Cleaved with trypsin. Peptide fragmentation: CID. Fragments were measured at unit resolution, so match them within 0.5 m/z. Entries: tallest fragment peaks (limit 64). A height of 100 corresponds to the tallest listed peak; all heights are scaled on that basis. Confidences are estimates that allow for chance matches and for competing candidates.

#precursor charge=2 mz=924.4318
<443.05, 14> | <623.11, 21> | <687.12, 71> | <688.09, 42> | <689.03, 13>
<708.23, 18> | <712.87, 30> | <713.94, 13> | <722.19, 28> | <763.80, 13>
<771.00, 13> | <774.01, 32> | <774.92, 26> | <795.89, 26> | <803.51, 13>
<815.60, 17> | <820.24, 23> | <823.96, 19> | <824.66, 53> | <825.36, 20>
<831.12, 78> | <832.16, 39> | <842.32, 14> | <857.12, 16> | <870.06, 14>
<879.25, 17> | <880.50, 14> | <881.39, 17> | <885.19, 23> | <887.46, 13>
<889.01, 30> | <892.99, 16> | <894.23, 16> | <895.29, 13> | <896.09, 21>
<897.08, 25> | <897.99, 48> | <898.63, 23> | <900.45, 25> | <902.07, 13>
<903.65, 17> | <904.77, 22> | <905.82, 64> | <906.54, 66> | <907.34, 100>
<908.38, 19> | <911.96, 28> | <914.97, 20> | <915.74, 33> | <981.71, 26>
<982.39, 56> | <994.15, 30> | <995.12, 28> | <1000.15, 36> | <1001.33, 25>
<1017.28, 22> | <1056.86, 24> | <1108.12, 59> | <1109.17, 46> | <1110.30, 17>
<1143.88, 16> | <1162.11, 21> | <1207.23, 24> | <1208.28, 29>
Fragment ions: 687.12 = y6+ | 774.01 = y7+ +S | 831.12 = y8+ +G | 994.15 = y9+ +Y | 1108.12 = y10+ +N | 1207.23 = y11+ +V | 795.89 = y14++ +YGY | 824.66 = y15++ +G | 1017.28 = b9+ | 623.11 = b6-H2O+ | 722.19 = b7-H2O+ | 832.16 = y8+ 13C | 1109.17 = y10+ 13C
Proposed sequence: SLGYGYVNYGSPQDATR (99%)
Elemental formula: C81H118N22O28
Calculated monoisotopic mass: 1846.8486 Da
Share of listed intensity explained: 29%
Neutral mass: 1846.849 Da